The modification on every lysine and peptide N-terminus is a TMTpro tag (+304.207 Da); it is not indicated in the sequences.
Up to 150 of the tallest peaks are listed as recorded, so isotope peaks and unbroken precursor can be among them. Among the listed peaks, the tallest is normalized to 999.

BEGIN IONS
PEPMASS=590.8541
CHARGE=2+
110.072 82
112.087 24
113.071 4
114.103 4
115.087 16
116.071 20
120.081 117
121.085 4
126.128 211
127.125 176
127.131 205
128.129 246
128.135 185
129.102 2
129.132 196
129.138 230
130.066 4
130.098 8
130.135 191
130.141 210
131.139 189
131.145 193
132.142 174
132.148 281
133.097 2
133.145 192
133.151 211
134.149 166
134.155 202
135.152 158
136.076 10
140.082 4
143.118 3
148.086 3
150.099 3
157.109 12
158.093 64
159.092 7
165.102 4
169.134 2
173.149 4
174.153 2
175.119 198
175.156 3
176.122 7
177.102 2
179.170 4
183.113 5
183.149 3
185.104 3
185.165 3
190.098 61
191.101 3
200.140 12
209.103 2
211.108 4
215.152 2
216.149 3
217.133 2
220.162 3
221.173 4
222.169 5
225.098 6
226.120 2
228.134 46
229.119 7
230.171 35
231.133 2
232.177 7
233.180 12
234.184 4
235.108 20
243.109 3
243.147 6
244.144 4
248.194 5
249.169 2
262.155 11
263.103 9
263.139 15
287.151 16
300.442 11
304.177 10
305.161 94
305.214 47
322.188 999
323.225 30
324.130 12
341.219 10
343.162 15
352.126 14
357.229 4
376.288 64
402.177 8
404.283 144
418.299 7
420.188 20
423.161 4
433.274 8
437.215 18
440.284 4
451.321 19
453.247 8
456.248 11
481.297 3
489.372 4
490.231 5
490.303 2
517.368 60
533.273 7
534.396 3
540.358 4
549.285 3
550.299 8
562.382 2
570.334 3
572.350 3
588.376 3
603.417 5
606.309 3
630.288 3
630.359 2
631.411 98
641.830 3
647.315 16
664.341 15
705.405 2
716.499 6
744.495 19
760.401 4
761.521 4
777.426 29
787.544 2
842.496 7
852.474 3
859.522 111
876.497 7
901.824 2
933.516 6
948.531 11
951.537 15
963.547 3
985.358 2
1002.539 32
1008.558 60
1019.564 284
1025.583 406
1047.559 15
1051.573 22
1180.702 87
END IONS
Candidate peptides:
1) VINIDFR	almost certain
Modifications: only the fixed ones
Formula: C48[13C]7H90N12[15N]2O14
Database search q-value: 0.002
Organism: Homo sapiens
Measured neutral mass: 1179.694 Da
Ions assigned: 112.087 is imm. R-NH3, 120.081 is imm. F, 121.085 is imm. F M+1, 126.128 is reporter, 127.125 is reporter, 127.131 is reporter, 128.129 is reporter, 128.135 is reporter, 129.132 is reporter, 129.138 is reporter, 130.135 is reporter, 130.141 is reporter, 131.139 is reporter, 131.145 is reporter, 132.142 is reporter, 132.148 is reporter, 133.145 is reporter, 133.151 is reporter, 134.149 is reporter, 134.155 is reporter, 135.152 is reporter, 157.109 is y1-H2O, 158.093 is y1-NH3, 175.119 is y1, 176.122 is y1 M+1, 200.140 is int IN-CO, 228.134 is int IN, 229.119 is int ID, 235.108 is int DF-CO, 263.103 is int DF, 304.177 is y2-H2O, 305.161 is y2-NH3, 305.214 is cleaved tag, 322.188 is y2, 341.219 is int INI, 343.162 is int NID, 376.288 is a1, 404.283 is b1, 420.188 is y3-NH3, 437.215 is y3, 456.248 is int INID, 489.372 is a2, 490.231 is int NIDF, 517.368 is b2, 533.273 is y4-NH3, 550.299 is y4, 603.417 is a3, 631.411 is b3, 647.315 is y5-NH3, 664.341 is y5, 716.499 is a4, 744.495 is b4, 760.401 is y6-NH3, 777.426 is y6, 842.496 is b5-NH3, 859.522 is b5, 1180.702 is parent

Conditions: The sample derives from Homo sapiens. The digesting enzyme was trypsin. The data come from Q Exactive HF-X. Multiply charged fragments may be listed at their singly charged m/z, since the data were charge-deconvoluted.